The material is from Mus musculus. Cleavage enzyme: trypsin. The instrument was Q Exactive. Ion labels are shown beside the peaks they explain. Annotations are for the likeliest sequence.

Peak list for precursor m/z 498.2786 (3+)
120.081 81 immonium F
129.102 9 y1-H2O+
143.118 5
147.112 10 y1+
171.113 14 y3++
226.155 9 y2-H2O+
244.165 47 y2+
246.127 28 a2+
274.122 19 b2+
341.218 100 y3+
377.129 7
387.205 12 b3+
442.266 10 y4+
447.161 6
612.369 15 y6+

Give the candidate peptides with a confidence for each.
1. C(+57.02)LLFSFLAVTPPK: 99%

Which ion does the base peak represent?
Peak at m/z 341.218, assigned y3+: the last 3 residues (PPK), charge 1+.

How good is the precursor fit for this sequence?
The mass error is -1.3 ppm, as the calculated m/z is 498.2793.